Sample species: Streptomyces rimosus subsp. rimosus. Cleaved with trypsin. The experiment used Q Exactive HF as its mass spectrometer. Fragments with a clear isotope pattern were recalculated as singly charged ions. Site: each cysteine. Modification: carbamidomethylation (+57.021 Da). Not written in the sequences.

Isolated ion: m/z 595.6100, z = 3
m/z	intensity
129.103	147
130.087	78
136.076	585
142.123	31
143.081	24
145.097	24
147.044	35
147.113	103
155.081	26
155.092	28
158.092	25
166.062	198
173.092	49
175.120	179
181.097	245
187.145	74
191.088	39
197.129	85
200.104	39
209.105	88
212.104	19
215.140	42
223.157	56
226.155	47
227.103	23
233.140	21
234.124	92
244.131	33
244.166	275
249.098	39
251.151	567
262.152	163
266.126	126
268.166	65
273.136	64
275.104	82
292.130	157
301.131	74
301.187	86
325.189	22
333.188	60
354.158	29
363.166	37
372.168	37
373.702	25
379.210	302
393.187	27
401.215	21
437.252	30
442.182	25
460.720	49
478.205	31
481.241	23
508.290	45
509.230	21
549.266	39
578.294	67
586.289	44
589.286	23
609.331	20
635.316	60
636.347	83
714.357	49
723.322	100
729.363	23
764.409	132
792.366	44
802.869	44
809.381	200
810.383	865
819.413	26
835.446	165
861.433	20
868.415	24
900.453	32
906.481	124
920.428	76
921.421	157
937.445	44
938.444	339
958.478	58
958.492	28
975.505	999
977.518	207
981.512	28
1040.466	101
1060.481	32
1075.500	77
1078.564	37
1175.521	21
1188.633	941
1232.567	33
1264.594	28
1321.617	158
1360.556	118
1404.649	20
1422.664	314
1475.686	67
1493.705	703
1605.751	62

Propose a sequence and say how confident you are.
YQATGSSDPSRPFESR (prob. 0.99)

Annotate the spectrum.
imm(Y) (136.076), y1-NH3 (158.092), y1 (175.120), y2 (262.152), b2-NH3 (275.104), b2 (292.130), b3 (363.166), y10++ (589.286), y5 (635.316), internal PSRPFE (714.357), y15-NH3++ (802.869), y8-NH3 (958.478), y8 (975.505), y11 (1264.594), y12 (1321.617), y13-H2O (1404.649), y13 (1422.664), y14-H2O (1475.686), y14 (1493.705)